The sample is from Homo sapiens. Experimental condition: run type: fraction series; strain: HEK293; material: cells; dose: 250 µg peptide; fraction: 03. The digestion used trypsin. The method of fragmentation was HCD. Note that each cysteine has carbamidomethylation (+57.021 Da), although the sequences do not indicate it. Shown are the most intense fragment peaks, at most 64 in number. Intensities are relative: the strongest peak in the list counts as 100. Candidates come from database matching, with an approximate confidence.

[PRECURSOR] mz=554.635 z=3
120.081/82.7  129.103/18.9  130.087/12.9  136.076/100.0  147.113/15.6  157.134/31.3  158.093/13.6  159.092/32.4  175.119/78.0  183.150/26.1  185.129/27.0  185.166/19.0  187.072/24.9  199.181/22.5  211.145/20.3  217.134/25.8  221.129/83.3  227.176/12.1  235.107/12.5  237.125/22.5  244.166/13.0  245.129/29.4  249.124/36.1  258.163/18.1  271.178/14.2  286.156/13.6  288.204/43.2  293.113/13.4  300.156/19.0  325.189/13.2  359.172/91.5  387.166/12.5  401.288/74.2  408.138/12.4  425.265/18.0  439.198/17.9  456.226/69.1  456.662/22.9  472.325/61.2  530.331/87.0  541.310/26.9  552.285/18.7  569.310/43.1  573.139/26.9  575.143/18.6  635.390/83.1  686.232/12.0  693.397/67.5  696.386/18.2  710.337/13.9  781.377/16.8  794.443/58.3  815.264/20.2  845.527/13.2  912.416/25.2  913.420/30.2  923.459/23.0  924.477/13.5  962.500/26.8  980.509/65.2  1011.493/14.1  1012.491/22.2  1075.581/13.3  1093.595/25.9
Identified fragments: 120.081 imm(F) | 136.076 imm(Y) | 158.093 y1-NH3 | 175.119 y1 | 183.150 int. PL-CO | 187.072 int. GE | 199.181 int. LL-CO | 211.145 int. PL | 217.134 a2 | 227.176 int. LL | 245.129 b2 | 271.178 y2-NH3 | 288.204 y2 | 293.113 int. YE | 300.156 int. LGE | 325.189 int. NPL | 359.172 b3 | 401.288 y3 | 439.198 b4-NH3 | 456.226 b4 | 530.331 y4 | 552.285 b5-NH3 | 569.310 b5 | 693.397 y5 | 794.443 y6 | 962.500 y8-H2O | 980.509 y8 | 1075.581 y9-H2O | 1093.595 y9
Shortlist:
- PFNPLLGETYELIR (confidence 0.99)
PTMs: none
Calculated monoisotopic mass: 1660.8825 Da
Explained intensity: 58%
Order not shown by the fragments: P1-F2, G7-E8